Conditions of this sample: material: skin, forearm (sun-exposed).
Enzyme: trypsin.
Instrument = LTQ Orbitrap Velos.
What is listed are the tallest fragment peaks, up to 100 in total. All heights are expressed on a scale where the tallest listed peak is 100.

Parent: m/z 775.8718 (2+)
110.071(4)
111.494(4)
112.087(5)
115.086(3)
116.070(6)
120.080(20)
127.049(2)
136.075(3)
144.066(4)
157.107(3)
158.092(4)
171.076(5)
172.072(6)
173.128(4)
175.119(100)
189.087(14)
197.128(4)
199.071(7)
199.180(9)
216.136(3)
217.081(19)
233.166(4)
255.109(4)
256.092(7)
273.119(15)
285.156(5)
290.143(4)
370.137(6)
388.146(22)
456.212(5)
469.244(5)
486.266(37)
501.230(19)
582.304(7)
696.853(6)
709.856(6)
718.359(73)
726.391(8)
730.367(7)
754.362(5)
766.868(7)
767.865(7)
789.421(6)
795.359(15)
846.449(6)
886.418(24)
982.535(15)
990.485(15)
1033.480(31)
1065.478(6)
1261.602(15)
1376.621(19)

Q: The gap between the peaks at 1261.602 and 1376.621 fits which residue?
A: The gap equals 115.019 and corresponds to aspartate (D), which has a residue mass of 115.027.

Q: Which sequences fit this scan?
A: DTGNLFC(+57.02)TRPVDR
Probability correct: 99%

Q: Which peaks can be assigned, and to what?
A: 112.087 (imm. R-NH3), 120.080 (imm. F), 157.107 (y1-H2O), 158.092 (y1-NH3), 172.072 (int GN), 175.119 (y1), 189.087 (a2), 197.128 (int PV), 199.071 (b2-H2O), 217.081 (b2), 256.092 (b3-H2O), 273.119 (y2-NH3), 285.156 (int GNL), 290.143 (y2), 370.137 (b4-H2O), 388.146 (b4), 469.244 (y4-NH3), 486.266 (y4), 501.230 (b5), 582.304 (y9 2+), 718.359 (y12 2+), 726.391 (y6-NH3), 766.868 (p-H2O 2+), 886.418 (y7-NH3), 1033.480 (y8-NH3), 1065.478 (b9), 1261.602 (b11), 1376.621 (b12)

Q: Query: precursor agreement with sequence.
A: Theory gives m/z 775.8726; the error is then -1.1 ppm.

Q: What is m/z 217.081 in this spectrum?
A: Peak m/z 217.081 -> b2: the first 2 residues (DT), charge 1+.

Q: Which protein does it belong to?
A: Desmocollin-3 (DSC3, Q14574), residues 191 to 203.